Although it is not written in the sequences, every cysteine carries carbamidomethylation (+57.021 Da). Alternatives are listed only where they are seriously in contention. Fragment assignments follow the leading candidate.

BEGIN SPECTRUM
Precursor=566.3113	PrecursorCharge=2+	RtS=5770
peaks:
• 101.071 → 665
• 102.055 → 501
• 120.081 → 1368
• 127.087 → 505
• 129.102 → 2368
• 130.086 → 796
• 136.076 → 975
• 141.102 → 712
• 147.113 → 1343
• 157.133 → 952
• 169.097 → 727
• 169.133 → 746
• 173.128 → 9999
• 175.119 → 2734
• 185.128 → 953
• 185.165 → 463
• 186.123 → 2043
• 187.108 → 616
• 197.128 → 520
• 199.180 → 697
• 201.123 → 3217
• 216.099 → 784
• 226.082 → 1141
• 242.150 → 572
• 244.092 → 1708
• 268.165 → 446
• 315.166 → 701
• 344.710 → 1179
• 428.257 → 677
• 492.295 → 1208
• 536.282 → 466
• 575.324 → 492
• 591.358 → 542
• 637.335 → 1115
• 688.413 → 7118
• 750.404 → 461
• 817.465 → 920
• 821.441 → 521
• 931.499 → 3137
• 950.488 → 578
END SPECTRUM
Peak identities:
  175.119 y1 +R
  492.295 y4 +AFV
  591.358 y5 +V
  688.413 y6 +P
  344.710 y6²⁺
  931.499 y8 +NQ[Deamidated]
  201.123 b2 +SI
  315.166 b3 +N
  173.128 a2
  169.133 int. PV-CO
  197.128 int. PV
  216.099 int. NQ[Deamidated]-CO
  244.092 int. NQ[Deamidated]
  268.165 int. PVA
  120.081 immonium F
ID: SINQ[Deamidated]PVAFVR
Assignment confidence: 0.98
Other possibilities: none in contention
Modified residues: deamidation on Q4 | Elemental formula: C51H82N14O15 | Mass error: -0.3 ppm | Intensity explained: 62% | Bonds covered: 6 of 9 | Protein's organism: Homo sapiens | Neutral mass: 1130.608 Da | Order not fixed by the main ion series: S1-I2, A7-V9

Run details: The biological source of the sample is Homo sapiens. The enzyme used for digestion was trypsin. Peptide fragmentation: HCD.